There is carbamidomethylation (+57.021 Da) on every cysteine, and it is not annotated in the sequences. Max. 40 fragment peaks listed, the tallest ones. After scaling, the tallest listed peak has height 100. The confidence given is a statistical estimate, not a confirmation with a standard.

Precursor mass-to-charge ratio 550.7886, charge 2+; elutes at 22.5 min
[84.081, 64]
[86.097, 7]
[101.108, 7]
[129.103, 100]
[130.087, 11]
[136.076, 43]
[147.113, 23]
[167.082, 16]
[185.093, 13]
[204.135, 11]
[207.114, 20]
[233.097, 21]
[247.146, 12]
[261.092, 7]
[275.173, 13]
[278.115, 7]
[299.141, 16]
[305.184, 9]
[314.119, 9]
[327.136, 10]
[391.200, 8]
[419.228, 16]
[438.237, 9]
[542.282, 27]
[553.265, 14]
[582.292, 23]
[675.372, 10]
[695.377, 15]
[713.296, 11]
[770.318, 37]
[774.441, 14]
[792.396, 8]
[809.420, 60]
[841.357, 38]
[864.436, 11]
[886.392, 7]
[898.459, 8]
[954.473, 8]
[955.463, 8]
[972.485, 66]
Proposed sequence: KYNLYNGTK, probability 99%
Modified residues: none; Molecular formula: C50H77N13O15; Explained intensity: 63%; Order not fixed by the main ion series: G7-T8
Ion assignments: [(147.11, "y1"), (305.18, "y3"), (419.23, "y4"), (582.29, "y5"), (695.38, "y6"), (809.42, "y7"), (972.49, "y8"), (954.47, "b8"), (129.10, "y1-H2O"), (130.09, "y1-NH3"), (792.40, "y7-NH3"), (955.46, "y8-NH3"), (101.11, "a1"), (542.28, "precursor-NH3++"), (278.12, "internal YN"), (391.20, "internal YNL"), (84.08, "imm K-NH3"), (86.10, "imm L/I"), (136.08, "imm Y")]
Probable second peptide in the scan: EMAGCDYAGK (2+), giving y2 204.14, b2 261.09, y3 275.17, y4 438.24, y5 553.27, y6 713.30, y7 770.32, y8 841.36

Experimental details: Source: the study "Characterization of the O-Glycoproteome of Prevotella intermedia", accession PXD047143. Sample: Prevotella intermedia ATCC 25611 = DSM 20706. Recorded for this sample: strain: ATCC 25611. enzyme=trypsin. Measurements were performed with Orbitrap Fusion Lumos as the instrument.